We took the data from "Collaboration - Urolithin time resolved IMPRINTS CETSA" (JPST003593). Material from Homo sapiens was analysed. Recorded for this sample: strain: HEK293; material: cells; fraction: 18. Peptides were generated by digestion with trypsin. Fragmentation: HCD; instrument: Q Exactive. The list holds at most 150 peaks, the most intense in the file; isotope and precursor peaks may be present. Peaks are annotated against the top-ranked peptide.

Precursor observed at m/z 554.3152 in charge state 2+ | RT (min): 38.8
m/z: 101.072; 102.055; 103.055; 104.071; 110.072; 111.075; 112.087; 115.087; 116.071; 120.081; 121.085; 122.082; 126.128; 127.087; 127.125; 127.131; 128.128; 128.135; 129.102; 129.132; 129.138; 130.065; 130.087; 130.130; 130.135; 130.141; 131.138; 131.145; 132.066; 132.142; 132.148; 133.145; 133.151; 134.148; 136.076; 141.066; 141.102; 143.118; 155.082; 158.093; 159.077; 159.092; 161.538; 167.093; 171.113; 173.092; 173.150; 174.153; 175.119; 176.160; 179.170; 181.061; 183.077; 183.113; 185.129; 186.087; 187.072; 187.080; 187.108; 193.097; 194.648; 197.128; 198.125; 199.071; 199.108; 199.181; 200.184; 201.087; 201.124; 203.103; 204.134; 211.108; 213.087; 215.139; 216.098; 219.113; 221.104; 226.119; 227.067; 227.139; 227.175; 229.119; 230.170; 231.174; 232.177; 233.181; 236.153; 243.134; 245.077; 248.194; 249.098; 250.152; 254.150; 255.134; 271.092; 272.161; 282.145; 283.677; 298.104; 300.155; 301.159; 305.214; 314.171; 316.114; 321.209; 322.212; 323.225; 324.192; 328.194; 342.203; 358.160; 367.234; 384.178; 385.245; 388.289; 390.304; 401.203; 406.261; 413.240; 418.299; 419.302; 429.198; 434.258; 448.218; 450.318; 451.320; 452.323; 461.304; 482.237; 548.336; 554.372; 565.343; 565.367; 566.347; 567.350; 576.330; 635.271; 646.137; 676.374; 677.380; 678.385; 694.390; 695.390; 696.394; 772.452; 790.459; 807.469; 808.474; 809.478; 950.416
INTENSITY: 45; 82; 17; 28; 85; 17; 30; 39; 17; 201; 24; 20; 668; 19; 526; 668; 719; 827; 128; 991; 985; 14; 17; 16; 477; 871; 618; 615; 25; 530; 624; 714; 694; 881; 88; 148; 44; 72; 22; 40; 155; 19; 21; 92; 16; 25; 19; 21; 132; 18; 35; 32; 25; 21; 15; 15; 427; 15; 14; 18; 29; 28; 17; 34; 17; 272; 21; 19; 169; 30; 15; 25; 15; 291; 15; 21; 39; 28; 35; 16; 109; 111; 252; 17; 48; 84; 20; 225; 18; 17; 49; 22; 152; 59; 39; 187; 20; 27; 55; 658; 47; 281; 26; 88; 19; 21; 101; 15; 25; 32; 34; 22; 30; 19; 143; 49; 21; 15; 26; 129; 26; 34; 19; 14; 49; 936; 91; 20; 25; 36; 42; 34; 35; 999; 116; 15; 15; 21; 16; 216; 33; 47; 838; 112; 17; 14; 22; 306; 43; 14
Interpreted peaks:
  451.320 y1 +K[TMTpro]
  566.347 y2 +D
  695.390 y3 +E
  808.474 y4 +L
  187.072 b2 +AD
  300.155 b3 +I
  413.240 b4 +L
  548.336 y2-H2O
  677.380 y3-H2O
  790.459 y4-H2O
  282.145 b3-H2O
  159.077 a2
  272.161 a3
  385.245 a4
  199.181 internal IL-CO
  201.124 internal DI-CO
  215.139 internal LE-CO
  227.067 internal ED-H2O
  227.175 internal IL
  229.119 internal DI
  243.134 internal LE
  245.077 internal ED
  342.203 internal DIL
  358.160 internal LED
  102.055 E immonium
  305.214 whole tag
  126.128 tag reporter
  127.125 tag reporter
  127.131 tag reporter
  128.128 tag reporter
  128.135 tag reporter
  129.132 tag reporter
  129.138 tag reporter
  130.130 tag reporter
  130.135 tag reporter
  130.141 tag reporter
  131.138 tag reporter
  131.145 tag reporter
  132.142 tag reporter
  132.148 tag reporter
  133.145 tag reporter
  133.151 tag reporter
  134.148 tag reporter
  200.184 internal IL-CO 13C
  301.159 b3 13C
  452.323 y1 13C
  567.350 y2 13C
  678.385 y3-H2O 13C
  696.394 y3 13C
  809.478 y4 13C
Top candidate: ADILEDK[TMTpro]
Confidence: 95%
Chemical formula: C42[13C]7H83N9[15N]2O17
Theoretical neutral mass: 1106.6144 Da
Precursor error: +1.3 ppm
Share of listed intensity explained: 82%
Bonds covered: 5 of 6
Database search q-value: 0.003
Taxon: Homo sapiens
Residues the ladder does not order: A1-D2